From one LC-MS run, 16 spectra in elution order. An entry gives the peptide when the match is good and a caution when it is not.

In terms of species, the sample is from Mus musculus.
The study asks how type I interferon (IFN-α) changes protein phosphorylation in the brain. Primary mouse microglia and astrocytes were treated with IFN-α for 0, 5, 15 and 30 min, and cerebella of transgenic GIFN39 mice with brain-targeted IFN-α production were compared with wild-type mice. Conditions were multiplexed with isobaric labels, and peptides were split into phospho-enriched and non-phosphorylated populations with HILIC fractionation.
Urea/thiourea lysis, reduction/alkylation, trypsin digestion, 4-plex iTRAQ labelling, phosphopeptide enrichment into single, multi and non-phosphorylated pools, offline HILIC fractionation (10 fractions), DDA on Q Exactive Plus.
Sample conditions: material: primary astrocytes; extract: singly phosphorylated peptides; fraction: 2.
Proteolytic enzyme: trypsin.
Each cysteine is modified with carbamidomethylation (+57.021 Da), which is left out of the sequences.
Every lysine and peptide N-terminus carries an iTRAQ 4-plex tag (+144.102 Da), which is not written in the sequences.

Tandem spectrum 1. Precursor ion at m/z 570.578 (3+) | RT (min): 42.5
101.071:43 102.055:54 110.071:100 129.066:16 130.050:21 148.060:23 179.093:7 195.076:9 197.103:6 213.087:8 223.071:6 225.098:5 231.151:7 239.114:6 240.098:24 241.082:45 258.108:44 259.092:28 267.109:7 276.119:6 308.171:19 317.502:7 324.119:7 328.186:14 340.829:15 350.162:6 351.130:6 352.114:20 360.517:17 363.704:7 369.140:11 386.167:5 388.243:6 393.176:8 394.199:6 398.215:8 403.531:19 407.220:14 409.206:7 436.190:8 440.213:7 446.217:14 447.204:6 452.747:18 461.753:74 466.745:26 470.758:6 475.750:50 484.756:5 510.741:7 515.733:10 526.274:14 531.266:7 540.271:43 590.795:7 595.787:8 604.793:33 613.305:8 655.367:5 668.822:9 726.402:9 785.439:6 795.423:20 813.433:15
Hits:
1. SRT(ph)PSASHEEQQE: 50%
2. SRTPS(ph)ASHEEQQE: 45%
The site of the modification is ambiguous.
What each peak is (top candidate):
* 110.071 = immonium H
* 102.055 = immonium E
* 475.750 = b8-H3PO4++
* 258.108 = y2-H2O
* 101.071 = immonium Q
* 540.271 = b9-H3PO4++
* 604.793 = b10-H3PO4++
* 259.092 = y2-NH3
* 148.060 = y1
* 130.050 = y1-H2O
* 813.433 = b7-H3PO4
* 328.186 = b5-H3PO4++
* 407.220 = b7-H3PO4++
* 515.733 = b8-H2O++
* 726.402 = b6-H3PO4
* 668.822 = b11-H3PO4++
* 267.109 = internal-HE
* 363.704 = b6-H3PO4++
* 239.114 = internal-HE-CO
* 447.204 = b7-H2O++
* 388.243 = b2
* 276.119 = y2
* 197.103 = internal-SH-CO
* 386.167 = y3-H2O
* 655.367 = b5-H3PO4
* 225.098 = internal-SH

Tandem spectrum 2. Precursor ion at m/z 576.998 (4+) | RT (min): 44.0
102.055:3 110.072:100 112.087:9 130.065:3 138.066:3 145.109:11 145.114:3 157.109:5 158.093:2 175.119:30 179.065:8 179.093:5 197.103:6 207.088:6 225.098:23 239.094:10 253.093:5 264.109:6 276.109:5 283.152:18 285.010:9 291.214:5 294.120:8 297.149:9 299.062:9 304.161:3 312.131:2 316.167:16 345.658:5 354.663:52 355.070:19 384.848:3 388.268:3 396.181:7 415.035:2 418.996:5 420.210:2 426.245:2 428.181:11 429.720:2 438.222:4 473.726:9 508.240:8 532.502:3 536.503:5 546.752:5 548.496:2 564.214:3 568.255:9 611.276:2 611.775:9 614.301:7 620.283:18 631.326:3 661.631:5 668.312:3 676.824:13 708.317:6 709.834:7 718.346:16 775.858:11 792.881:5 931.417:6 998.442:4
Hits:
1. HSSHDM(ox)LSHS(ph)WEGNRER: 90%
2. HSSHDM(ox)LS(ph)HSWEGNRER: 10%
The site of the modification is ambiguous.
Share of listed intensity explained: 62%
Stretches of unproven order: H1-H4, L7-S10, W11-E12, G13-R15
What each peak is (top candidate):
* 110.072 = immonium H
* 354.663 = b5++
* 175.119 = y1
* 225.098 = internal-SH
* 620.283 = y10-H3PO4++
* 316.167 = y5++
* 676.824 = y11-H3PO4++
* 145.109 = cleaved tag
* 428.181 = b6++
* 112.087 = immonium R-NH3
* 473.726 = y7++
* 297.149 = b4++
* 294.120 = internal-SSH-H2O
* 508.240 = y8-H3PO4++
* 614.301 = y5-NH3
* 207.088 = internal-SH-H2O
* 708.317 = b5
* 197.103 = internal-SH-CO
* 253.093 = internal-HD
* 157.109 = y1-H2O
* 345.658 = b5-H2O++
* 438.222 = b3-H2O
* 304.161 = y2
* 102.055 = immonium E
* 631.326 = y5
* 158.093 = y1-NH3
* 312.131 = internal-SSH

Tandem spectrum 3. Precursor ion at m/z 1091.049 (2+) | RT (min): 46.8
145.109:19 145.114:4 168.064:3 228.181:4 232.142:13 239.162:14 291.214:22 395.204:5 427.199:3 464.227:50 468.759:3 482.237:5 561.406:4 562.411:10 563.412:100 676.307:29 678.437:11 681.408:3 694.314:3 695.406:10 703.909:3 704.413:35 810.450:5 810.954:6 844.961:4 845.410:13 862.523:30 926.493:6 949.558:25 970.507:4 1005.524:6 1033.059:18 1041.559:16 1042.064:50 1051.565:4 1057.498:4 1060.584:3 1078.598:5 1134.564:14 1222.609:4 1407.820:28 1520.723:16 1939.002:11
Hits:
1. SYS(ph)PDGKESPSDKK: 99%
Share of listed intensity explained: 79%
Stretches of unproven order: P4-D5, G6-K7, P10-S11
What each peak is:
* 563.412 = y2
* 1042.064 = precursor-H3PO4++
* 464.227 = b3-H3PO4
* 704.413 = y9++
* 862.523 = y5
* 676.307 = b5-H3PO4
* 1407.820 = y9
* 949.558 = y6
* 291.214 = y1
* 145.109 = cleaved tag
* 1520.723 = b12-H3PO4
* 1134.564 = b8-H3PO4
* 232.142 = b1
* 678.437 = y3
* 695.406 = y9-H2O++
* 810.954 = y11++ M+1
* 926.493 = y13-H3PO4++
* 1005.524 = b7-H3PO4
* 1078.598 = y7
* 810.450 = y11++
* 395.204 = b2
* 844.961 = y12-H3PO4++
* 1060.584 = y7-H2O

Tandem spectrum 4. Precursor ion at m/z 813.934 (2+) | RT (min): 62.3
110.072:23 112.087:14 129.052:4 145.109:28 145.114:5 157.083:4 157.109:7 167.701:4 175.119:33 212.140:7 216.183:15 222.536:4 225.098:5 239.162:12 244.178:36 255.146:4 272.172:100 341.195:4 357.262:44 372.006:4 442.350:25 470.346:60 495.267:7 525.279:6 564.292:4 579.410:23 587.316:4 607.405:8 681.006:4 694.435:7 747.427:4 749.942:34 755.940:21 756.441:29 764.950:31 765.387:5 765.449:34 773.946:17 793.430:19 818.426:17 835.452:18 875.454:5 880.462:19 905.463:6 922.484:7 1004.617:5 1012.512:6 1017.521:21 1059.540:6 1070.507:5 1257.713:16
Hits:
1. VLLHSPGRPSS(ph)PR: 98%
Share of listed intensity explained: 68%
Stretches of unproven order: P6-R8, P9-S11
What each peak is:
* 272.172 = y2
* 470.346 = b3
* 357.262 = b2
* 244.178 = b1
* 765.449 = precursor-H3PO4++ M+1
* 175.119 = y1
* 764.950 = precursor-H3PO4++
* 145.109 = cleaved tag
* 442.350 = a3
* 579.410 = a4
* 110.072 = immonium H
* 835.452 = y8-H3PO4
* 1257.713 = b11-H3PO4
* 216.183 = a1
* 112.087 = immonium R-NH3
* 607.405 = b4
* 922.484 = y9-H3PO4
* 495.267 = internal-PGRPS
* 157.109 = y1-H2O
* 694.435 = b5
* 1059.540 = y10-H3PO4
* 525.279 = y5-H3PO4
* 225.098 = internal-HS
* 1004.617 = b8
* 255.146 = y2-NH3
* 341.195 = y3-H3PO4

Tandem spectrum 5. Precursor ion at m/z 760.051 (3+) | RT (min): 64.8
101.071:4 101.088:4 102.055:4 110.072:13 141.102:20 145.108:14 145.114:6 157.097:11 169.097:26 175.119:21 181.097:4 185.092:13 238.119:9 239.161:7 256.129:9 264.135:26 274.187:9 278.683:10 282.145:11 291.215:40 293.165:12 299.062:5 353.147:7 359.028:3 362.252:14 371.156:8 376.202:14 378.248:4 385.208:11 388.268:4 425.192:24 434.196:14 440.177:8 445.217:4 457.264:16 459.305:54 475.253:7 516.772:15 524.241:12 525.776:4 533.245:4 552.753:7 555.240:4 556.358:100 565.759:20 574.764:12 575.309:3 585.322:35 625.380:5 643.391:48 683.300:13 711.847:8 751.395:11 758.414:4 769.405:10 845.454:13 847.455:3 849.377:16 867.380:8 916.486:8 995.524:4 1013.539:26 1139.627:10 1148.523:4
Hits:
1. RS(ph)SQPSPTTVPASDSPPAK: 55%
2. RSS(ph)QPSPTTVPASDSPPAK: 45%
The site of the modification is ambiguous.
What each peak is (top candidate):
* 556.358 = y4
* 459.305 = y3
* 643.391 = y5
* 291.215 = y1
* 585.322 = b4-H3PO4
* 264.135 = internal-PSP-H2O
* 1013.539 = y9
* 169.097 = internal-PA
* 425.192 = b6-H2O++
* 141.102 = internal-PA-CO
* 849.377 = b6-H2O
* 457.264 = b3-H3PO4
* 145.108 = cleaved tag
* 362.252 = y2
* 434.196 = b6++
* 683.300 = b4
* 845.454 = y7
* 185.092 = internal-PS
* 524.241 = b8-H2O++
* 574.764 = b9-H2O++
* 293.165 = b4-H3PO4++
* 157.097 = internal-PS-CO
* 282.145 = internal-PSP
* 385.208 = b6-H3PO4++
* 769.405 = b6-H3PO4
* 278.683 = y4++
* 274.187 = y1-NH3
* 256.129 = internal-PAS
* 238.119 = internal-PAS-H2O
* 371.156 = internal-PASD
* 916.486 = y8
* 867.380 = b6
* 625.380 = y5-H2O
* 995.524 = y9-H2O
* 1148.523 = b9-H2O
* 555.240 = b3
* 101.071 = immonium Q
* 758.414 = y6
* 533.245 = b8++
* 575.309 = y16+++

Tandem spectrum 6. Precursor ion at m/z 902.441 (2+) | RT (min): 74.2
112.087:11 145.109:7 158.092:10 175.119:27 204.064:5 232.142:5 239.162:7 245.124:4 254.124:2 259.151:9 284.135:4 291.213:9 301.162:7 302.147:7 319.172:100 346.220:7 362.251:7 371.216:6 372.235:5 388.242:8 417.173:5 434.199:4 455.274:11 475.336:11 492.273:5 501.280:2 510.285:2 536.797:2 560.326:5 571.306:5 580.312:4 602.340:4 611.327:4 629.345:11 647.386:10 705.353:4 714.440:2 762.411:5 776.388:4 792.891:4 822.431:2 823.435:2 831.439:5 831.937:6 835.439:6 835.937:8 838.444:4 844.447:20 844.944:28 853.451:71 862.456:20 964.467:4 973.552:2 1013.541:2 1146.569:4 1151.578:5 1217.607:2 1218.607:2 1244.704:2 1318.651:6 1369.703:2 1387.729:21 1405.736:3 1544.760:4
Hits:
1. SRTAS(ph)LTSAASIDGSR: 90%
Share of listed intensity explained: 59%
Stretches of unproven order: T3-A4, S5-L6, T7-S8, A10-I12, G14-S15
What each peak is:
* 319.172 = y3
* 853.451 = precursor-H3PO4++
* 175.119 = y1
* 1387.729 = b13-H3PO4
* 112.087 = immonium R-NH3
* 629.345 = b5-H3PO4
* 158.092 = y1-NH3
* 388.242 = b2
* 301.162 = y3-H2O
* 145.109 = cleaved tag
* 302.147 = y3-NH3
* 1318.651 = y14-H3PO4
* 371.216 = b2-NH3
* 560.326 = b4
* 417.173 = y4-NH3
* 232.142 = b1
* 1146.569 = y12-H3PO4
* 580.312 = b11-H3PO4++
* 434.199 = y4
* 705.353 = y7
* 776.388 = y8
* 245.124 = y2-NH3
* 964.467 = y10
* 501.280 = b9-H3PO4++
* 1218.607 = y13-H3PO4 M+1
* 1217.607 = y13-H3PO4
* 536.797 = b10-H3PO4++

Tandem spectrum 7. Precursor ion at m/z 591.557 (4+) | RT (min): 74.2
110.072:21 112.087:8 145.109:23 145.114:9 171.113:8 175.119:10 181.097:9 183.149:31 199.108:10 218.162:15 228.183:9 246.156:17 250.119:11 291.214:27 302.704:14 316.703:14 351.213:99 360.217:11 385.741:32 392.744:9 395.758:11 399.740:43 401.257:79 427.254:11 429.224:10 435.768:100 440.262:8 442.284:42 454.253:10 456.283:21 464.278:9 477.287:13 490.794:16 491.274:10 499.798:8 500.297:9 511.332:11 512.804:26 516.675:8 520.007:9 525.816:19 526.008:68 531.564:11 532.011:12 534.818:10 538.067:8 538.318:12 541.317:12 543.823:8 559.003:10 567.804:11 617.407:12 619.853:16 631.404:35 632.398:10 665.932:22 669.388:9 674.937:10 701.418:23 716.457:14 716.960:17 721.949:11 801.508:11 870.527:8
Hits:
1. SKQS(ph)PISTPTS(ph)PGSLRK: 90%
2. SKQS(ph)PIST(ph)PTSPGSLRK: 5%
The site of the modification is ambiguous.
Share of listed intensity explained: 41%
Stretches of unproven order: S1-Q3, S4-S11, P12-R16
What each peak is (top candidate):
* 435.768 = y7-H3PO4++
* 351.213 = b4-H3PO4++
* 401.257 = y6++
* 399.740 = b5-H3PO4++
* 291.214 = y1
* 145.109 = cleaved tag
* 701.418 = b4-H3PO4
* 456.283 = b6-H3PO4++
* 316.703 = b3++
* 801.508 = y6
* 534.818 = y9-H3PO4++
* 632.398 = b3
* 500.297 = b7-H3PO4++ M+1
* 392.744 = y6-NH3++
* 112.087 = immonium R-NH3
* 870.527 = y7-H3PO4
* 499.798 = b7-H3PO4++

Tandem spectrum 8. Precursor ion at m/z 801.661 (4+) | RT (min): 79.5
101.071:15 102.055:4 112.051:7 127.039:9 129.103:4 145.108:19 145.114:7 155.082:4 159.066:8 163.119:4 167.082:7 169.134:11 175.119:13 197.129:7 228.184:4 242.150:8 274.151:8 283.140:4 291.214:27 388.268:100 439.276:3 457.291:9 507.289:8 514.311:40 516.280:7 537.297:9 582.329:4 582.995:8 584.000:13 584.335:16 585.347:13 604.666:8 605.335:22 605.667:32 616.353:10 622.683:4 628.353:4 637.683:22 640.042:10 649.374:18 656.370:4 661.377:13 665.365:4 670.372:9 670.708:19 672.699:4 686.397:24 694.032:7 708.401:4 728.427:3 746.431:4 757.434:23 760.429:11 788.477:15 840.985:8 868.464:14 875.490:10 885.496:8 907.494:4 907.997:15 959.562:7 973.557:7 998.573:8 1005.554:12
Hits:
1. ELEKPM(ox)QSKPQS(ph)PVIQATAGS(ph)PK: 98%
Share of listed intensity explained: 50%
Stretches of unproven order: L2-E3, P5-K9, P10-Q11, S12-S21
What each peak is:
* 388.268 = y2
* 514.311 = y4-H3PO4
* 291.214 = y1
* 686.397 = y6-H3PO4
* 757.434 = y7-H3PO4
* 145.108 = cleaved tag
* 788.477 = b4
* 101.071 = immonium Q
* 585.347 = y5-H3PO4
* 1005.554 = b14-H3PO4++
* 169.134 = internal-PV-CO
* 760.429 = b9++
* 457.291 = y3-H3PO4
* 885.496 = y8-H3PO4
* 242.150 = internal-IQ
* 507.289 = b9+++
* 274.151 = b1
* 998.573 = y9-H3PO4
* 516.280 = b3
* 197.129 = internal-PV
* 102.055 = immonium E
* 907.494 = b12-H3PO4++
* 582.329 = b11+++

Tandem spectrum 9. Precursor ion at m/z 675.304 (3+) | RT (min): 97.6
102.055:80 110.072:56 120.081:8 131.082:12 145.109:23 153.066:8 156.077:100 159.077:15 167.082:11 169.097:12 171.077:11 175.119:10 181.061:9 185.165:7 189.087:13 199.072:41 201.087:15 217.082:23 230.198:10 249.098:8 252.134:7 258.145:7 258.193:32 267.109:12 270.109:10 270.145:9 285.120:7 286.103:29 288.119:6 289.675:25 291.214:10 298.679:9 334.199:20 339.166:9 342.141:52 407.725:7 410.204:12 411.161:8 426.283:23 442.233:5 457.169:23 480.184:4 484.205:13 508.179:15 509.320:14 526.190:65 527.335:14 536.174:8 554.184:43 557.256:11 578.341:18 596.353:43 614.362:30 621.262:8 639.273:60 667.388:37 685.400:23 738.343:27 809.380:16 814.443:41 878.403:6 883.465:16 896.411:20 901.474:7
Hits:
1. LPATSAESESAVIS(ph)DGEH: 99%
Share of listed intensity explained: 78%
Stretches of unproven order: P2-A3, E9-S14
What each peak is:
* 156.077 = y1
* 102.055 = immonium E
* 526.190 = y5-H3PO4
* 639.273 = y6-H3PO4
* 110.072 = immonium H
* 342.141 = y3
* 596.353 = b5-H2O
* 199.072 = internal-ES-H2O
* 814.443 = b7
* 667.388 = b6-H2O
* 258.193 = b1
* 614.362 = b5
* 738.343 = y7-H3PO4
* 145.109 = cleaved tag
* 426.283 = b3
* 685.400 = b6
* 457.169 = y4
* 217.082 = internal-ES
* 896.411 = y9-H3PO4
* 809.380 = y8-H3PO4
* 883.465 = b8-H2O
* 201.087 = internal-AE
* 159.077 = internal-SA
* 509.320 = b4-H2O
* 527.335 = b4
* 189.087 = internal-TS
* 169.097 = internal-PA
* 267.109 = y2-H2O
* 131.082 = internal-SA-CO
* 171.077 = internal-TS-H2O
* 557.256 = internal-PATSAE
* 270.109 = internal-SAE-H2O
* 230.198 = a1
* 270.145 = internal-PAT
* 621.262 = y12-H3PO4++
* 252.134 = internal-PAT-H2O
* 285.120 = y2
* 258.145 = internal-SAV
* 901.474 = b8
* 288.119 = internal-SAE

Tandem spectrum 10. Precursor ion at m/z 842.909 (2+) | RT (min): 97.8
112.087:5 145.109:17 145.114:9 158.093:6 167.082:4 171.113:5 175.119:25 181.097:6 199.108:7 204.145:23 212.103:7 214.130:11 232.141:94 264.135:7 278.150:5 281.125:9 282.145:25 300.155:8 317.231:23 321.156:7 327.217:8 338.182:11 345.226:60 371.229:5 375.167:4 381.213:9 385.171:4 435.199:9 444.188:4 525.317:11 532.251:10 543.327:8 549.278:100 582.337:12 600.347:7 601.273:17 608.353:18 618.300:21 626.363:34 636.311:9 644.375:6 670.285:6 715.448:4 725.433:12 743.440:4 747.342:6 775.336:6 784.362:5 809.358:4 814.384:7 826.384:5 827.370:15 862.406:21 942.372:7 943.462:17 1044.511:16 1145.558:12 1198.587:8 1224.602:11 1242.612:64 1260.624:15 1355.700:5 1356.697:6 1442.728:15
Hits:
1. SLPTTVPES(ph)PNYR: 99%
Share of listed intensity explained: 74%
Stretches of unproven order: P3-T4, P7-S9, P10-N11
What each peak is:
* 549.278 = y4
* 232.141 = b1
* 1242.612 = y11-H3PO4
* 345.226 = b2
* 626.363 = b5-H2O
* 175.119 = y1
* 282.145 = internal-PTT-H2O
* 204.145 = a1
* 317.231 = a2
* 618.300 = y5-H3PO4
* 145.109 = cleaved tag
* 943.462 = y8-H3PO4
* 1044.511 = y9-H3PO4
* 725.433 = b6-H2O
* 1145.558 = y10-H3PO4
* 338.182 = y2
* 525.317 = b4-H2O
* 532.251 = y4-NH3
* 435.199 = y3-NH3
* 543.327 = b4
* 327.217 = b2-H2O
* 300.155 = internal-PTT
* 199.108 = internal-PT
* 321.156 = y2-NH3
* 212.103 = internal-PN
* 942.372 = y7
* 747.342 = y6-H3PO4
* 644.375 = b5
* 158.093 = y1-NH3
* 181.097 = internal-PT-H2O
* 1356.697 = y12-H3PO4 M+1
* 171.113 = internal-PT-CO
* 112.087 = immonium R-NH3
* 1355.700 = y12-H3PO4
* 743.440 = b6
* 715.448 = a6
* 375.167 = internal-PNY

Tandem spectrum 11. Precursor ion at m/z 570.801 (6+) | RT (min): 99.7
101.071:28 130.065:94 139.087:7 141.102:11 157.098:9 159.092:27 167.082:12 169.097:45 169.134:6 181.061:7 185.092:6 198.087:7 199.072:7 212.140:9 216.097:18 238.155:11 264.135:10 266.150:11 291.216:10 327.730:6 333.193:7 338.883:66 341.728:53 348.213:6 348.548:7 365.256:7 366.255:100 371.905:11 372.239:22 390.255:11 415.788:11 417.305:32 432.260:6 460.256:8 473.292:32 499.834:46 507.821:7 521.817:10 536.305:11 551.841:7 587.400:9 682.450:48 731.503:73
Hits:
1. KPPAPPS(ph)PVQSQS(ph)PSTNWSPAVPAKK: 30%
2. KPPAPPS(ph)PVQSQSPSTNWS(ph)PAVPAKK: 25%
3. KPPAPPS(ph)PVQSQSPS(ph)TNWSPAVPAKK: 10%
4. KPPAPPS(ph)PVQS(ph)QSPSTNWSPAVPAKK: 10%
5. none of these: 25%
The site of the modification is ambiguous.
What each peak is (top candidate):
* 366.255 = y4++
* 731.503 = y4
* 341.728 = b4++
* 682.450 = b4
* 499.834 = y7++
* 169.097 = internal-PA
* 473.292 = b7-H3PO4++
* 417.305 = b1
* 101.071 = immonium Q
* 159.092 = immonium W
* 216.097 = internal-QS
* 167.082 = internal-PS-H2O
* 266.150 = internal-PPA
* 141.102 = internal-PA-CO
* 390.255 = b5++
* 415.788 = y5++
* 521.817 = b8-H3PO4++
* 291.216 = y1
* 157.098 = internal-PS-CO
* 460.256 = internal-PPAPP
* 198.087 = internal-QS-H2O
* 185.092 = internal-PS

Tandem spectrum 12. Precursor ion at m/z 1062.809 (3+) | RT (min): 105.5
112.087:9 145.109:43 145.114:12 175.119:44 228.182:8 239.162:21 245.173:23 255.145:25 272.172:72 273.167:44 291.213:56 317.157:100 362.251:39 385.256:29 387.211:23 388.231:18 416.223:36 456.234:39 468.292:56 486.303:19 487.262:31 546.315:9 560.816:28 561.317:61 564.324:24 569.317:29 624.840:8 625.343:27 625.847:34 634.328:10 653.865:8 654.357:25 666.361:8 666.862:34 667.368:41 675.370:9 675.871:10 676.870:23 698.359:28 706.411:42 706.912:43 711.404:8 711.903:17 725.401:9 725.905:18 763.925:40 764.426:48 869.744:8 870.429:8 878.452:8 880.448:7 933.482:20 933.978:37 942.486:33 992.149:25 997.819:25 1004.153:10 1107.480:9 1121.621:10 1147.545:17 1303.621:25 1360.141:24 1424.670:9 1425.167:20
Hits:
1. QNS(ph)LEYMDQNDDRLKSEADT(ph)LPR: 90%
2. QNS(ph)LEYMDQNDDRLKS(ph)EADTLPR: 10%
The site of the modification is ambiguous.
Share of listed intensity explained: 43%
Stretches of unproven order: S3-N10, D11-T20
What each peak is (top candidate):
* 272.172 = y2
* 468.292 = y4-H3PO4
* 764.426 = y12-H3PO4++ M+1
* 175.119 = y1
* 273.167 = b1
* 706.912 = y11-H3PO4++ M+1
* 145.109 = cleaved tag
* 706.411 = y11-H3PO4++
* 763.925 = y12-H3PO4++
* 456.234 = b3-H3PO4
* 942.486 = y15-H3PO4++
* 385.256 = y3
* 569.317 = b4-H3PO4
* 698.359 = b5-H3PO4
* 255.145 = y2-NH3
* 654.357 = y6-H3PO4
* 387.211 = b2
* 245.173 = a1
* 112.087 = immonium R-NH3
* 1107.480 = b8-H3PO4
* 870.429 = y13++
* 878.452 = y14-H3PO4++

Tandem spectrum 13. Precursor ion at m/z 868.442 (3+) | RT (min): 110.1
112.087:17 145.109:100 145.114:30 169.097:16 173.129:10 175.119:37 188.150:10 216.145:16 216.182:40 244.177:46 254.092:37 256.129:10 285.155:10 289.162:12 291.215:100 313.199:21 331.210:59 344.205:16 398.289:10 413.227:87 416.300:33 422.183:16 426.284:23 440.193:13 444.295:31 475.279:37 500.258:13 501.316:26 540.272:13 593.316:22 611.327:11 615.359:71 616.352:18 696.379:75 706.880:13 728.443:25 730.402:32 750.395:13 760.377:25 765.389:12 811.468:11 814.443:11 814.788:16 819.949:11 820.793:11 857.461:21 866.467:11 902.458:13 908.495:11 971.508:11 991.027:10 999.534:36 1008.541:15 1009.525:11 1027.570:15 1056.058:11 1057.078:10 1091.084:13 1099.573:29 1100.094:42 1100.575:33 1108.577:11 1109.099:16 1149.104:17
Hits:
1. VSIGNITLSPAVSRHS(ph)PVQM(ox)NR: 45%
2. VSIGNIT(ph)LSPAVSRHSPVQM(ox)NR: 20%
3. VSIGNITLS(ph)PAVSRHSPVQM(ox)NR: 15%
4. VSIGNITLSPAVS(ph)RHSPVQM(ox)NR: 5%
The site of the modification is ambiguous.
What each peak is (top candidate):
* 145.109 = cleaved tag
* 696.379 = y6-CH4SO
* 615.359 = b5
* 331.210 = b2
* 244.177 = b1
* 216.182 = a1
* 175.119 = y1
* 416.300 = a3
* 444.295 = b3
* 501.316 = b4
* 728.443 = b6
* 760.377 = y6
* 426.284 = b3-H2O
* 313.199 = b2-H2O
* 112.087 = immonium R-NH3
* 1109.099 = b20-H3PO4++
* 500.258 = y4-CH4SO
* 289.162 = y2
* 256.129 = internal-SPA
* 285.155 = internal-IGN

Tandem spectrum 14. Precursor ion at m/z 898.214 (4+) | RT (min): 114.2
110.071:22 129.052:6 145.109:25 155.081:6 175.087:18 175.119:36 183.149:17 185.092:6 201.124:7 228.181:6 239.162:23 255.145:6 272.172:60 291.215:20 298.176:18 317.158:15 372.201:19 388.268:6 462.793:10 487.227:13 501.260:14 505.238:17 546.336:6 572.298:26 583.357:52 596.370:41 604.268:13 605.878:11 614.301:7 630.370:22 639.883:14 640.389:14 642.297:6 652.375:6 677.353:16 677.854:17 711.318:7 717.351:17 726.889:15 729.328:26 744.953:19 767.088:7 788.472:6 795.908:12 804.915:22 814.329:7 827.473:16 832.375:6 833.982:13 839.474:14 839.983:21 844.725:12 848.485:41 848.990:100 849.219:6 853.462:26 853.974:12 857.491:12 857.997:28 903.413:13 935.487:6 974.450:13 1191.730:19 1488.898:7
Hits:
1. GDTSHSPTPGKVSS(ph)PLSPLSPGIKS(ph)PTIPR: 85%
2. GDTSHSPTPGKVS(ph)SPLSPLSPGIKS(ph)PTIPR: 10%
The site of the modification is ambiguous.
Share of listed intensity explained: 46%
Stretches of unproven order: G1-D2, T3-S4, P7-K11, S13-S25, P26-I28
What each peak is (top candidate):
* 272.172 = y2
* 583.357 = y5
* 596.370 = y10-H3PO4++
* 175.119 = y1
* 729.328 = b6
* 145.109 = cleaved tag
* 110.071 = immonium H
* 804.915 = b14-H3PO4++
* 744.953 = y13-H3PO4++
* 1191.730 = y10-H3PO4
* 298.176 = internal-PLS
* 505.238 = b4
* 677.854 = b11++ M+1
* 677.353 = b11++
* 726.889 = b12++
* 317.158 = b2
* 640.389 = y11-H3PO4++ M+1
* 639.883 = y11-H3PO4++
* 487.227 = b4-H2O
* 462.793 = y7-H3PO4++
* 1488.898 = y13-H3PO4
* 614.301 = a5
* 711.318 = b6-H2O
* 652.375 = y6-H3PO4
* 788.472 = y14-H3PO4++
* 642.297 = b5
* 255.145 = y2-NH3

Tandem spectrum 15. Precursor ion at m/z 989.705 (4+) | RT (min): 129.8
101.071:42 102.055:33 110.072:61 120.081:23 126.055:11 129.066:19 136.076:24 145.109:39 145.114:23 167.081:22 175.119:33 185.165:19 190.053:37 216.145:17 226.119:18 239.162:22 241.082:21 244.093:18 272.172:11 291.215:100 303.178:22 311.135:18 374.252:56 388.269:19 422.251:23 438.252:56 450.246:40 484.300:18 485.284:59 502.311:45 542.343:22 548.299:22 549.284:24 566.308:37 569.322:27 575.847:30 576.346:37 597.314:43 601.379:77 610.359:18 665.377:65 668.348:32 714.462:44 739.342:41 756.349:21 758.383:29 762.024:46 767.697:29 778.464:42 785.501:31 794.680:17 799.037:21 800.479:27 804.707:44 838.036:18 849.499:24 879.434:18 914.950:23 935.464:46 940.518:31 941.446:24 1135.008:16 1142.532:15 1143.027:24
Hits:
1. ASFFAASDENHRPLS(ph)AAS(ph)NSDQLEEQALVQM(ox)K: 30%
2. ASFFAASDENHRPLS(ph)AASNS(ph)DQLEEQALVQM(ox)K: 25%
3. ASFFAASDENHRPLSAAS(ph)NS(ph)DQLEEQALVQM(ox)K: 25%
4. none of these: 20%
The site of the modification is ambiguous.
What each peak is (top candidate):
* 291.215 = y1
* 601.379 = y4-CH4SO
* 665.377 = y4
* 110.072 = immonium H
* 374.252 = y2-CH4SO
* 438.252 = y2
* 502.311 = y3-CH4SO
* 714.462 = y5-CH4SO
* 597.314 = b4
* 101.071 = immonium Q
* 778.464 = y5
* 739.342 = b12++
* 450.246 = b3
* 145.109 = cleaved tag
* 566.308 = y3
* 102.055 = immonium E
* 668.348 = b5
* 785.501 = y6-CH4SO
* 569.322 = a4
* 1143.027 = y19-H3PO4++ M+1
* 549.284 = y3-NH3
* 849.499 = y6
* 941.446 = b8
* 422.251 = a3
* 120.081 = immonium F
* 548.299 = y3-H2O
* 303.178 = b2
* 216.145 = b1
* 1142.532 = y19-H3PO4++

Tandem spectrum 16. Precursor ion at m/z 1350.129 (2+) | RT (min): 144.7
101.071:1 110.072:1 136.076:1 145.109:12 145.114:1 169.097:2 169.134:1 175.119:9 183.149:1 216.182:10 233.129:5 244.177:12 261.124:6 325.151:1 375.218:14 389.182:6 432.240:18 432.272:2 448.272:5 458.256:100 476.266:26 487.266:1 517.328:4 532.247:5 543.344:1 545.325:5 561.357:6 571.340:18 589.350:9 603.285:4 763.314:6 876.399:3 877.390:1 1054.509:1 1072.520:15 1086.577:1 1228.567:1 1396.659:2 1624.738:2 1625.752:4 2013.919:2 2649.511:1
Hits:
1. VMTIPYQPMPASS(ph)PVICAGGQDR: 90%
2. VMTIPYQPMPAS(ph)SPVICAGGQDR: 5%
The site of the modification is ambiguous.
Share of listed intensity explained: 85%
Stretches of unproven order: P5-S13, P14-V15, G19-D22
What each peak is (top candidate):
* 458.256 = b3-H2O
* 476.266 = b3
* 571.340 = b4-H2O
* 1072.520 = y10
* 375.218 = b2
* 244.177 = b1
* 145.109 = cleaved tag
* 216.182 = a1
* 175.119 = y1
* 589.350 = b4
* 389.182 = internal-PYQ
* 561.357 = a4
* 261.124 = internal-PY
* 763.314 = y7
* 233.129 = internal-PY-CO
* 448.272 = a3
* 532.247 = y5
* 603.285 = y6
* 876.399 = y8
* 1396.659 = y14-H3PO4
* 169.097 = internal-PA
* 1054.509 = y10-H2O
* 136.076 = immonium Y
* 101.071 = immonium Q